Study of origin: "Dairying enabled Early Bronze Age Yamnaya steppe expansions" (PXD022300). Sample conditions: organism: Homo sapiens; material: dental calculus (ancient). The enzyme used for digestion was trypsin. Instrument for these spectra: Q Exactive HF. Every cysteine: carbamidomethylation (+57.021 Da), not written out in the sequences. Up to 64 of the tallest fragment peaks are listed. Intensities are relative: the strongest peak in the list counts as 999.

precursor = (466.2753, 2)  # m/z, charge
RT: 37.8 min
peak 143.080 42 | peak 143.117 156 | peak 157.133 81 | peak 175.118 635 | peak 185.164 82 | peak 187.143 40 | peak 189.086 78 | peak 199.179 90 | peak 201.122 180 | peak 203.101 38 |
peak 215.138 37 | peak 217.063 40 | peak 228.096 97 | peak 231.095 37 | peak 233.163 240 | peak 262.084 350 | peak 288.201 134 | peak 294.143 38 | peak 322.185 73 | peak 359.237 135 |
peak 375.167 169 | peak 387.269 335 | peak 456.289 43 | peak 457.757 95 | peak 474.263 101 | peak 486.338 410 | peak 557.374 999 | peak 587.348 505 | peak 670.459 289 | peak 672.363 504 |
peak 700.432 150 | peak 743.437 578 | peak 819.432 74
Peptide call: M[Oxidation]NLAVVIR 0.99
Mass error: +4.3 ppm
Intensity explained: 50%
Observed mass: 930.536 Da
Order not fixed by the main ion series: M1-N2
Marked peaks:
  175.118 y1
  262.084 b2
  288.201 y2
  375.167 b3
  387.269 y3
  457.757 prec-NH3 2+
  486.338 y4
  557.374 y5
  670.459 y6